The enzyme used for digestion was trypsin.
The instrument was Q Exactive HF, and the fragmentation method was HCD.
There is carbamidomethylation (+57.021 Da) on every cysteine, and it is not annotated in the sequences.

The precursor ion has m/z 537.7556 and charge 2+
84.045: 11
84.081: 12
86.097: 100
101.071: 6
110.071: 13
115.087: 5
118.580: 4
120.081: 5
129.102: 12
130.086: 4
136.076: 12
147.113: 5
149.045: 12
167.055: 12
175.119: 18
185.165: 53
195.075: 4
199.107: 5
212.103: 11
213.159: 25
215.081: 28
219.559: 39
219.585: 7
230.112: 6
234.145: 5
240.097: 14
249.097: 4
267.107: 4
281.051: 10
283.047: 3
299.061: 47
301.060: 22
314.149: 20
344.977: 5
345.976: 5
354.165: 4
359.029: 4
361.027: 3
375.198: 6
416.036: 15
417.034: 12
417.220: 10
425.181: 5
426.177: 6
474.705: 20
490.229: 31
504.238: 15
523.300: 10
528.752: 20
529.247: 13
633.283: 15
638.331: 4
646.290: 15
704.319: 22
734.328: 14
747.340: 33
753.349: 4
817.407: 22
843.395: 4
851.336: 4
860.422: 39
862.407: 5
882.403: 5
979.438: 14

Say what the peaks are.
84.045 [Imm-E-H2O] | 86.097 [Imm-L/I] | 101.071 [a1] | 175.119 [y1] | 230.112 [a2] | 240.097 [b2-H2O] | 354.165 [b3-NH3] | 375.198 [y3] | 504.238 [y4] | 528.752 [precursor-H2O²⁺] | 529.247 [precursor-NH3²⁺] | 633.283 [y5] | 704.319 [y6] | 817.407 [y7]

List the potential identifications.
QELAEEAER
Assignment confidence: 99%
Likely interfering peptide: IVITNDQNR [z=2] - 213.159 [b2] | 417.220 [y3] | 646.290 [y5] | 747.340 [y6] | 860.422 [y7]